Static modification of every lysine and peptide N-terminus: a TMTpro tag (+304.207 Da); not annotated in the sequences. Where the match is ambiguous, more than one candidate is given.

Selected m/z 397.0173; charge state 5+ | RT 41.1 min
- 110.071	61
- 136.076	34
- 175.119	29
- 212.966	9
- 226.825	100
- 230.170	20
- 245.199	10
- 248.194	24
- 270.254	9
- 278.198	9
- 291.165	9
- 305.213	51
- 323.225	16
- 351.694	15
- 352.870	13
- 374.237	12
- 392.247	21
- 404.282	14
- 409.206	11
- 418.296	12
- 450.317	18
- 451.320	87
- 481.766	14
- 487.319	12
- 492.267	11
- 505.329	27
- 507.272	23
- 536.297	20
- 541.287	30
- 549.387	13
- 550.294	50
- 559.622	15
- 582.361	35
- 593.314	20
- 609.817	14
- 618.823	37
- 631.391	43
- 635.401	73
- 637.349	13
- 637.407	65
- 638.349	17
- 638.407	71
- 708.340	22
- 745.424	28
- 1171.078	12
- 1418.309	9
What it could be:
#1 SDALRDHHYMK (secure, 99%)
PTMs: only the fixed ones; Precursor error: +0.2 ppm; Intensity explained: 39%; Bond coverage: 7 of 10; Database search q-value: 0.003; Measured neutral mass: 1980.050 Da
Fragment matches:
110.071	H immonium
136.076	Y immonium
305.213	whole tag
392.247	b1
451.320	y1
481.766	b6 2+
492.267	y9 3+
507.272	b2
541.287	b7-H2O 2+
550.294	b7 2+
582.361	y2
609.817	b8-H2O 2+
618.823	b8 2+
745.424	y3

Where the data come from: Taxon: Bdellovibrio bacteriovorus HD100. Conditions of this sample: strain: HD100 and K-12 MG1655; material: cell pellet; genotype: wild type; medium: Ca/HEPES buffer. Enzyme used for proteolysis: trypsin. Instrument = Orbitrap Fusion Lumos.